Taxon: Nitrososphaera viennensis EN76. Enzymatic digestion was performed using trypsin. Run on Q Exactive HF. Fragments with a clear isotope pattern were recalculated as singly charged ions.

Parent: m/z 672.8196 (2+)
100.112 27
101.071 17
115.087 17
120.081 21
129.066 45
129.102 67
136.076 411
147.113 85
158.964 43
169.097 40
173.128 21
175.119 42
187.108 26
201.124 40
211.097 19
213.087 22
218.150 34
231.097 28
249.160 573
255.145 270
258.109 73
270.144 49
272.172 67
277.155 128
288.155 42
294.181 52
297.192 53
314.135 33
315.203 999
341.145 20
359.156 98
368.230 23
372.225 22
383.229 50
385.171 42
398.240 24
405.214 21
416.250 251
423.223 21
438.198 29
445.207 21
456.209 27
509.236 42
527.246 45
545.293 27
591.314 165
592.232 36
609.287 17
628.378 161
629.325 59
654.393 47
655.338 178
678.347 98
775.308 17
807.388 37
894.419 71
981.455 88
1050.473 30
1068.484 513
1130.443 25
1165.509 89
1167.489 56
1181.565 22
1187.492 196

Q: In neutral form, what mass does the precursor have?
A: Subtract 1.00728 from the m/z and multiply the result by 2: 1343.625 Da.

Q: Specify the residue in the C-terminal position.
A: The residue is lysine (K).

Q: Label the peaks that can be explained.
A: {"y1 +K": 147.113, "y2 +F": 294.181, "y3 +E": 423.223, "y5 +PA": 591.314, "y6 +S": 678.347, "y7 +E": 807.388, "y8 +S": 894.419, "y9 +S": 981.455, "y10 +S": 1068.484, "y11 +I": 1181.565, "b2 +YI": 277.155, "y1-H2O": 129.102, "y3-H2O": 405.214, "y10-H2O": 1050.473, "a2": 249.160, "ISS-H2O internal": 270.144, "ISS internal": 288.155, "ESP internal": 314.135, "ESPA internal": 385.171, "PAEF internal": 445.207, "immonium F": 120.081, "immonium Y": 136.076}

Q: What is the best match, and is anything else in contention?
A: YISSSESPAEFK (prob. 99%)

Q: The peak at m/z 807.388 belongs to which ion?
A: That's y7 at m/z 807.388, in other words the last 7 residues (ESPAEFK), charge 1+.

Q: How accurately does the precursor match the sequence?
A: Using the theoretical m/z of 672.8195, one obtains an error of +0.1 ppm.

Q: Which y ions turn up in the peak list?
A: y1, y2, y3, y5, y6, y7, y8, y9, y10 and y11.

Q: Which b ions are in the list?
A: b2.